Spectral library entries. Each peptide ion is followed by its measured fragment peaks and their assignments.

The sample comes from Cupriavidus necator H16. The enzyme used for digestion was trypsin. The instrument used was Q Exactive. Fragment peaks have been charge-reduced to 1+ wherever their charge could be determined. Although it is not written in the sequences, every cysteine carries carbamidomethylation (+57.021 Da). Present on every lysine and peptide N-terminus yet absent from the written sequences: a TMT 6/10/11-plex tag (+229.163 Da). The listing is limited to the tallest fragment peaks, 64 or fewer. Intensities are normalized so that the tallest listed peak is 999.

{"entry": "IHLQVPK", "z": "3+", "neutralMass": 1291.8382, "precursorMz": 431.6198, "Mz": [101.072, 102.056, 110.072, 112.088, 116.072, 120.082, 123.081, 133.087, 136.077, 143.119, 158.093, 159.092, 173.151, 175.120, 181.098, 183.114, 186.154, 197.130, 200.141, 208.954, 226.664, 230.172, 237.169, 240.662, 242.151, 247.198, 297.204, 309.233, 312.152, 313.159, 315.261, 319.212, 342.163, 343.256, 357.230, 358.157, 362.694, 372.160, 376.277, 388.256, 390.171, 416.251, 421.752, 447.315, 452.321, 471.320, 473.331, 480.316, 500.305, 529.336, 543.346, 565.405, 571.342, 572.398, 593.399, 610.427, 693.465, 721.460, 725.385, 734.408, 758.324, 1248.552, 1292.617, 1292.763], "i": [251, 66, 200, 47, 36, 249, 52, 56, 285, 47, 50, 45, 77, 240, 37, 53, 50, 36, 50, 96, 119, 626, 159, 145, 54, 47, 64, 206, 36, 178, 120, 38, 53, 267, 83, 127, 69, 999, 572, 47, 115, 61, 36, 192, 85, 44, 903, 699, 88, 38, 38, 46, 148, 50, 298, 252, 118, 344, 141, 49, 108, 91, 188, 100], "ann": ["imm. Q", "", "imm. H", "", "", "", "", "", "", "", "", "", "", "", "", "", "", "", "", "", "", "cleaved tag", "y2(2+)", "b2(2+)", "", "", "b3(2+)", "", "", "", "a1", "", "", "b1", "", "", "", "", "y1", "", "", "", "", "", "a2", "", "y2", "b2", "", "", "", "a3", "", "y3", "b3", "", "a4", "b4", "", "", "", "", "", ""]}
Confidence in the match: secure